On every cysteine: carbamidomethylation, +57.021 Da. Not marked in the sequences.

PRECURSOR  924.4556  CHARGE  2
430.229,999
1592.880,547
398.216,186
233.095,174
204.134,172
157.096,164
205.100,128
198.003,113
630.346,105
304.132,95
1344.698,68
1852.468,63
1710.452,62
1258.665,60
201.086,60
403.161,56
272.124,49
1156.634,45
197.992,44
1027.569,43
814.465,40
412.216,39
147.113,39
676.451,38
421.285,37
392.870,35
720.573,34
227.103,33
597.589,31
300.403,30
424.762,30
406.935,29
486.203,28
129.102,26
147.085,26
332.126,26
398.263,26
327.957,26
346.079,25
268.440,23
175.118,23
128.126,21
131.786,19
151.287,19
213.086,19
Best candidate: TMAEASTEVNLASIPEGK
Confidence: confident
Modifications: none | Chemical formula: C77H130N20O30S | Theoretical neutral mass: 1846.8982 Da | Precursor mass error: -0.9 ppm | Matched intensity: 55% | Cleavages seen: 9 of 17 | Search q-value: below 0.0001 | Protein: Cytochrome b-c1 complex subunit Rieske, mitochondrial (G4VNI0) | Location: 141-158 | Observed mass: 1846.897 Da
Interpreted peaks:
129.102,y1-H2O
147.113,y1
201.086,int AE
204.134,y2
205.100,a2
227.103,int PE
233.095,b2
272.124,int AEA
304.132,b3
332.126,int MAE
403.161,int MAEA
412.216,y4-H2O
430.229,y4
486.203,b5-H2O
630.346,y6
814.465,y8
1027.569,y10
1344.698,y13

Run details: The sample is from Schistosoma mansoni. Sample details: material: esophageal fragment of adult worm; time: adult, 45 days after mouse infection. The digesting enzyme was trypsin. The experiment used Q Exactive HF as its mass spectrometer.